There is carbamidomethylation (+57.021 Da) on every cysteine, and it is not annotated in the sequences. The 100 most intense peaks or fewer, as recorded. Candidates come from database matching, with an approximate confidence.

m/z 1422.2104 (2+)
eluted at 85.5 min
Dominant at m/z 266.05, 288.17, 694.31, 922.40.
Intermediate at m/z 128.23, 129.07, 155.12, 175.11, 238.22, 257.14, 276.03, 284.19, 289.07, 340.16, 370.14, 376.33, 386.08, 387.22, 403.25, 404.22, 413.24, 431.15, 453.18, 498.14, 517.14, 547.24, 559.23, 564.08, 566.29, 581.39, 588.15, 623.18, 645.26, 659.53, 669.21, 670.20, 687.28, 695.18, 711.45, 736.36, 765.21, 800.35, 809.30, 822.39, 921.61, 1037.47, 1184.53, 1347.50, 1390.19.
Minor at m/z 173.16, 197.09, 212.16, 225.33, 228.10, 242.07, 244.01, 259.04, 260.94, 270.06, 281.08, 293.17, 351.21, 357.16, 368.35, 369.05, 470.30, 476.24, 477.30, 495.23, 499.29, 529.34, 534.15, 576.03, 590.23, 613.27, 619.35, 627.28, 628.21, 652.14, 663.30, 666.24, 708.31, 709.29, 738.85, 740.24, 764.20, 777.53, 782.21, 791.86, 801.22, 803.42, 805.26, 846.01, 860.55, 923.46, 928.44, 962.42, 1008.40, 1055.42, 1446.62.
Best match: [Acetyl]-LQM[Oxidation]QQLQQNNIVYFDLDKYDIR (confidence 90%)
Molecular formula: C126H195N33O40S
Monoisotopic mass: 2842.3960 Da
Bonds covered: 16 of 21
Neutral mass: 2842.406 Da
Fragment matches:
175.11,y1
288.17,y2
566.29,y4
694.31,y5
809.30,y6
922.40,y7
1037.47,y8
1184.53,y9
1347.50,y10
1446.62,y11
284.19,b2
431.15,b3
559.23,b4
687.28,b5
800.35,b6
928.44,b7
266.05,b2-H2O
413.24,b3-H2O
669.21,b5-H2O
670.20,b5-NH3
403.25,y3 or a3
695.18,y5 iso1
801.22,b6 iso1
923.46,y7 iso1

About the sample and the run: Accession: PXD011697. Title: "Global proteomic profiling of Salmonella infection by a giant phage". The sample was taken from Salmonella phage SPN3US. Sample details: material: cells; medium: M9CA medium with glucose. Proteolysis: trypsin. Run on Orbitrap Fusion Lumos. Expect fragment mass errors of up to 0.5 m/z.